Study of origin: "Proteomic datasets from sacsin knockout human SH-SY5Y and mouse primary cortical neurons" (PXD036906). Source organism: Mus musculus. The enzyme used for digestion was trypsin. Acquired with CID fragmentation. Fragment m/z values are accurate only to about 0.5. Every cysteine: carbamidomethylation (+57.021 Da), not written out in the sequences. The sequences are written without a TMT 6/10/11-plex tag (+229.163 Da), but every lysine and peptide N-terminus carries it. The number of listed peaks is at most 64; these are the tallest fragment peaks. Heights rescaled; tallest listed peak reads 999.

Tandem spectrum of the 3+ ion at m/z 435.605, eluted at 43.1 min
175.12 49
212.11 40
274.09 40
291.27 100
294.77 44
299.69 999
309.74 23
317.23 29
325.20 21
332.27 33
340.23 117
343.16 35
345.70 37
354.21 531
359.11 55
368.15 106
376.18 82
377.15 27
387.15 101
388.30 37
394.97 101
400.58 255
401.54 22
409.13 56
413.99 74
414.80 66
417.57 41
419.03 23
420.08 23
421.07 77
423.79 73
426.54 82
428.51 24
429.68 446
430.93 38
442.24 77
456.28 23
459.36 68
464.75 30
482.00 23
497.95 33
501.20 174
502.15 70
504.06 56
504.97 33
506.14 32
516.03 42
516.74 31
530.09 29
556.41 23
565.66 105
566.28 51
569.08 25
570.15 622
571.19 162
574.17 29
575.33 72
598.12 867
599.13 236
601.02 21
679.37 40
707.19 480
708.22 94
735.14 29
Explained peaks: 175.12 is y1; 274.09 is y2; 387.15 is y3; 501.20 is y4; 598.12 is y5; 299.69 is y5++; 368.15 is y6++; 343.16 is b1; 442.24 is b2; 570.15 is b3; 707.19 is b4; 354.21 is b4++; 565.66 is b8++; 429.68 is prec-H2O+++; 388.30 is y3 13C; 502.15 is y4 13C; 571.19 is b3 13C; 599.13 is y5 13C; 708.22 is b4 13C
Putative peptide: LVQHPNIVR - 0.99
Modifications: only the fixed ones; Calculated monoisotopic mass: 1303.7927 Da; Cleavages seen: 8 of 8; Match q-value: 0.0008; Protein's organism: Mus musculus; Precursor neutral mass: 1303.793 Da